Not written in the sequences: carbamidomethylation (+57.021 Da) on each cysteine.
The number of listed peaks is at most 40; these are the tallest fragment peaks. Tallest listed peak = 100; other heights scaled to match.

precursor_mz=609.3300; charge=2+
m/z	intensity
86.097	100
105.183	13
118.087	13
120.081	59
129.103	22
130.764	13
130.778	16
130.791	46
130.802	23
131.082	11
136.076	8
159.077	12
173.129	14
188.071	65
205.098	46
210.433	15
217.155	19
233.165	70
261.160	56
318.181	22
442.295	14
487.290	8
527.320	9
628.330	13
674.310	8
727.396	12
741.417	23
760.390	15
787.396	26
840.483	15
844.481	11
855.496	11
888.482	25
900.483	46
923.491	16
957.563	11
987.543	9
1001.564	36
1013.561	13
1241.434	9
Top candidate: SASQDGKLIIW (confidence 0.99)
Modifications: none
Chemical formula: C55H88N14O17
Monoisotopic mass: 1216.6452 Da
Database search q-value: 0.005
Measured neutral mass: 1216.645 Da
Fragment matches: 205.098 is y1, 318.181 is y2, 159.077 is b2, 674.310 is b7, 787.396 is b8, 900.483 is b9, 1013.561 is b10, 131.082 is a2, 86.097 is imm L/I
Likely interfering peptide: FLIEEQKIVV, 2+, precursor 609.36. Ions: 118.087 is y1, 217.155 is y2, 261.160 is b2, 760.390 is b6, 844.481 is y7, 888.482 is b7, 957.563 is y8, 1001.564 is b8

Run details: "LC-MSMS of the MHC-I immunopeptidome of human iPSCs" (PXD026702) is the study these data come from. Organism: Homo sapiens. Was there a digestion step? No, the peptides were measured without protease treatment. Run on Q Exactive HF.